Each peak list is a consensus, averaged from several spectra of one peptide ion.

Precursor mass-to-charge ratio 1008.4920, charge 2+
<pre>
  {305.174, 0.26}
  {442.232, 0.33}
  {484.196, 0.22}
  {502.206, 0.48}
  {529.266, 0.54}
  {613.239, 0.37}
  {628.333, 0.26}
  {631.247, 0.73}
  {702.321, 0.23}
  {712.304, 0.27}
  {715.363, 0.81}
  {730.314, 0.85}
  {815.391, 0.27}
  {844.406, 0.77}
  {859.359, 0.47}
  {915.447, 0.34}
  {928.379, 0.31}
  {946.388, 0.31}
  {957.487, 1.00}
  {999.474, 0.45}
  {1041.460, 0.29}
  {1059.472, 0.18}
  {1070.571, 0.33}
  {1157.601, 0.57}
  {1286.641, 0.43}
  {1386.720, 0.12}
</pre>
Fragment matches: {"y3": 305.17, "y4": 442.23, "y5": 529.27, "y6": 628.33, "y7": 715.36, "y8": 844.41, "y9": 957.49, "y10": 1070.57, "y11": 1157.60, "y12": 1286.64, "y15²⁺": 815.39, "y17²⁺": 915.45, "b5": 502.21, "b6": 631.25, "b7": 730.31, "b8": 859.36, "b9": 946.39, "b10": 1059.47, "b5-H2O": 484.20, "b6-H2O": 613.24, "b7-H2O": 712.30, "b9-H2O": 928.38, "b10-H2O": 1041.46, "a7": 702.32, "precursor-H2O²⁺": 999.47}
Top candidate: ADSLDEVESILESVSHGTK (firm)
Chemical formula: C84H138N22O35
Monoisotopic mass: 2014.9695 Da
Matched intensity: 99%
Order not fixed by the main ion series: A1-D2, S3-L4, G17-K19

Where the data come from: Species of origin: Zea mays. Precursor fragmentation: CID.